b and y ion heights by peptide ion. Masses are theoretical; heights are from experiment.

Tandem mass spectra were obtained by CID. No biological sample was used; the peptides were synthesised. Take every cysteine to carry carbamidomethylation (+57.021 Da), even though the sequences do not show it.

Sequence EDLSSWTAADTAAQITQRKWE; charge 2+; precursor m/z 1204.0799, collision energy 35
462.2347 : 3 = y3
618.3358 : 6 = y4
666.3569 : 1 = y11^2
718.3043 : 3 = b6
746.3944 : 6 = y5
759.3890 : 1 = y13^2
794.9075 : 3 = y14^2
819.3519 : 2 = b7
845.4314 : 6 = y15^2
847.4421 : 32 = y6
890.3890 : 4 = b8
938.4710 : 9 = y16^2
960.5261 : 21 = y7
961.4261 : 10 = b9
973.4661 : 3 = b18^2
981.9871 : 12 = y17^2
1025.5031 : 8 = y18^2
1037.5137 : 5 = b19^2
1076.4531 : 7 = b10
1082.0450 : 100 = y19^2
1088.5847 : 19 = y8
1130.5532 : 45 = b20^2
1139.5586 : 14 = y20^2
1159.6218 : 28 = y9
1177.5007 : 5 = b11
1230.6589 : 15 = y10
1248.5378 : 2 = b12
1319.5750 : 2 = b13
1331.7067 : 81 = y11
1446.7335 : 25 = y12
1447.6335 : 13 = b14
1517.7706 : 29 = y13
1560.7177 : 3 = b15
1588.8077 : 24 = y14
1689.8555 : 20 = y15
1875.9348 : 3 = y16
1945.9250 : 3 = b18
1962.9668 : 2 = y17

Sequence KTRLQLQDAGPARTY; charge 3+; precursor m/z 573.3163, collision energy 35
182.0812 : 3 = y1
283.1288 : 5 = y2
304.1635 : 21 = y5^2
314.2005 : 2 = b5^2
332.6743 : 8 = y6^2
368.1928 : 2 = y7^2
370.7425 : 14 = b6^2
386.2510 : 2 = b3
434.7718 : 29 = b7^2
439.2299 : 6 = y3
489.7356 : 4 = y9^2
492.2853 : 82 = b8^2
499.3351 : 7 = b4
510.2671 : 19 = y4
527.8038 : 49 = b9^2
546.2776 : 2 = y10^2
556.3146 : 19 = b10^2
604.8409 : 1 = b11^2
607.3198 : 69 = y5
610.3069 : 10 = y11^2
627.3937 : 10 = b5
640.3595 : 4 = b12^2
664.3413 : 100 = y6
666.8489 : 2 = y12^2
718.4100 : 8 = b13^2
735.3784 : 67 = y7
740.4777 : 15 = b6
744.8995 : 15 = y13^2
768.9339 : 5 = b14^2
795.4233 : 77 = y14^2
850.4053 : 54 = y8
868.5363 : 7 = b7
978.4639 : 7 = y9
983.5632 : 4 = b8
1054.6003 : 2 = b9
1091.5480 : 2 = y10
1111.6218 : 4 = b10

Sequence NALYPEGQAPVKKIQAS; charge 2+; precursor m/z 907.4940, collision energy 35
299.1714 : 19 = b3
305.1456 : 1 = y3
418.2296 : 2 = y4
462.2347 : 9 = b4
546.3246 : 8 = y5
563.8326 : 5 = y11^2
628.3539 : 2 = y12^2
674.4196 : 9 = y6
676.8802 : 61 = y13^2
688.3301 : 3 = b6
698.8828 : 2 = b13^2
745.3515 : 2 = b7
755.4248 : 15 = b14^2
758.4119 : 50 = y14^2
773.4880 : 2 = y7
814.9540 : 25 = y15^2
819.4541 : 17 = b15^2
850.4725 : 10 = y16^2
854.9727 : 47 = b16^2
870.5407 : 28 = y8
873.4101 : 4 = b8
941.5778 : 13 = y9
944.4472 : 9 = b9
1041.5000 : 2 = b10
1126.6578 : 20 = y11
1140.5684 : 5 = b11
1255.7004 : 3 = y12
1268.6633 : 3 = b12
1352.7533 : 100 = y13
1396.7583 : 11 = b13
1509.8424 : 11 = b14
1515.8165 : 19 = y14

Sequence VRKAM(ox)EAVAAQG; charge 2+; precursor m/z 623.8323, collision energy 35
204.0979 : 6 = y2
256.1768 : 1 = b2
275.1350 : 5 = y3
346.1721 : 5 = y4
384.2718 : 2 = b3
445.2405 : 2 = y5
451.2498 : 6 = b8^2
455.3089 : 3 = b4
486.7684 : 15 = b9^2
516.2776 : 2 = y6
522.2869 : 24 = b10^2
574.2980 : 17 = y11^2
586.3162 : 100 = b11^2
602.3443 : 13 = b5
731.3868 : 5 = b6
802.4240 : 7 = b7
901.4924 : 30 = b8
972.5295 : 21 = b9
991.4877 : 4 = y10
1043.5667 : 25 = b10